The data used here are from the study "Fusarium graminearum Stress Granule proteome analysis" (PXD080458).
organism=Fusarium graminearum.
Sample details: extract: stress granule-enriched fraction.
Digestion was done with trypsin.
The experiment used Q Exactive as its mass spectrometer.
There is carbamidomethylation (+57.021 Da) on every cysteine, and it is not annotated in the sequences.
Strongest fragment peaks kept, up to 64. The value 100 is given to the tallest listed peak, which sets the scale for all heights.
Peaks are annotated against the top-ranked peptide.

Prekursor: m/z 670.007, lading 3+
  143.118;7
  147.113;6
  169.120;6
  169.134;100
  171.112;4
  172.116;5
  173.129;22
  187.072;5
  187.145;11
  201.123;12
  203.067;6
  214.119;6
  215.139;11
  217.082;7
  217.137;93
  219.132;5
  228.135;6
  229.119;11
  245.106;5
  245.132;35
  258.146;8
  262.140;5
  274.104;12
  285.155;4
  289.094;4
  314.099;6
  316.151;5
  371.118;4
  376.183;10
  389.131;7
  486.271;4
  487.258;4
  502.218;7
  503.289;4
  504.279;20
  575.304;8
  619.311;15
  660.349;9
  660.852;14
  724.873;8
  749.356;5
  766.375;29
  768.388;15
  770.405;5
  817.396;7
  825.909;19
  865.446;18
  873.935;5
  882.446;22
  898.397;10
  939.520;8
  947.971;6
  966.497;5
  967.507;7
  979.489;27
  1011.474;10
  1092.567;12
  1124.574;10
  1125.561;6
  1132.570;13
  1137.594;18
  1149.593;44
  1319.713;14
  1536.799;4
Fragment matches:
147.113	y1 +K
262.140	y2 +D
376.183	y3 +N
504.279	y4 +K
619.311	y5 +D
766.375	y6 +F
865.446	y7 +V
979.489	y8 +N
1092.567	y9 +L
1149.593	y10 +G
575.304	y10++
1319.713	y12 +GL
660.349	y12++
724.873	y13++ +E
768.388	y14++ +S
825.909	y15++ +D
882.446	y16++ +L
947.971	y17++ +M
245.132	b2 +LM
873.935	b16++
486.271	y4-H2O
487.258	y4-NH3
749.356	y6-NH3
1132.570	y10-NH3
817.396	y15-NH3++
1125.561	b11-H2O
217.137	a2
143.118	internal GL-CO
171.112	internal GL
187.072	internal EG
201.123	internal LD-CO
203.067	internal DS
214.119	internal NV
217.082	internal SE
228.135	internal LN
229.119	internal LD
274.104	internal SEG
285.155	internal GLN
316.151	internal LDS
389.131	internal DSEG
660.852	y12++ isotope
Putative peptide: LMLDSEGLGLNVFDKNDK (0.99)
Formula: C87H142N22O30S
Monoisotopic mass: 2006.9983 Da
Matched intensity: 67%
Cleavages seen: 16 of 17
Species: Gibberella zeae
Residues the ladder does not order: G7-L8